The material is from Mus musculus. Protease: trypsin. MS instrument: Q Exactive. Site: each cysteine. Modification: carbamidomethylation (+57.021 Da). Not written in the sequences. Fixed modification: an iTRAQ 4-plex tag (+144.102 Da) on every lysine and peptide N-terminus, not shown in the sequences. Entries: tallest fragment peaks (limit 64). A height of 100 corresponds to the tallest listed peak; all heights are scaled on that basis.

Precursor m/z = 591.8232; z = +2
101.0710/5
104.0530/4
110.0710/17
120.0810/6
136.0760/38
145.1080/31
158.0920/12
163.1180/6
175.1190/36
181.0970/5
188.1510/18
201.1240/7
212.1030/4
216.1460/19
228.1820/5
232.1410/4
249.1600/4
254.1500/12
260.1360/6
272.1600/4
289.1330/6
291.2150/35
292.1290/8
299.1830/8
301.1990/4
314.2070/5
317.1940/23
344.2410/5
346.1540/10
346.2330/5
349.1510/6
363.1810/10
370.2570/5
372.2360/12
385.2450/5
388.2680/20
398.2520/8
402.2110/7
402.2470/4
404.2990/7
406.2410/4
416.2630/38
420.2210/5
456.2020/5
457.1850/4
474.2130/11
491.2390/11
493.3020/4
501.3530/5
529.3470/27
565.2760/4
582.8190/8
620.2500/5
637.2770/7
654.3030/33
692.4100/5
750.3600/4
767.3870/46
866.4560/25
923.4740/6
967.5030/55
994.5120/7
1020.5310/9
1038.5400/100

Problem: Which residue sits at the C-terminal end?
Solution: R = arginine.

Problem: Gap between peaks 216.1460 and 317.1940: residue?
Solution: The gap comes to 101.0480. The residue that fits is threonine (T), residue mass 101.0477.

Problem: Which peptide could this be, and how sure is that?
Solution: ATVLYQGMR (99%)

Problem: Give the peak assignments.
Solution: 175.1190 y1; 363.1810 y3; 491.2390 y4; 654.3030 y5; 767.3870 y6; 866.4560 y7; 967.5030 y8; 216.1460 b1; 317.1940 b2; 416.2630 b3; 529.3470 b4; 692.4100 b5; 158.0920 y1-NH3; 289.1330 y2-NH3; 346.1540 y3-NH3; 474.2130 y4-NH3; 637.2770 y5-NH3; 750.3600 y6-NH3; 299.1830 b2-H2O; 398.2520 b3-H2O; 188.1510 a1; 388.2680 a3; 501.3530 a4; 582.8190 precursor-H2O++; 201.1240 TV internal; 292.1290 YQ internal; 314.2070 TVL internal; 349.1510 YQG internal; 101.0710 imm(Q); 104.0530 imm(M); 136.0760 imm(Y); 145.1080 cleaved tag

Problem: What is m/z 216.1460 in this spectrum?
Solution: m/z 216.1460 is due to b1, that is, the first residue (A), charge 1+.

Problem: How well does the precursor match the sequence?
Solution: The calculated value is m/z 591.8247, and the resulting error is -2.5 ppm.

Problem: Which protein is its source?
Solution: Beta-2-glycoprotein 1 (Apoh, Q01339), residues 271 to 279 (shared; other genes: 1).

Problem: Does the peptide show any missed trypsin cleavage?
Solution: Missed cleavages: none.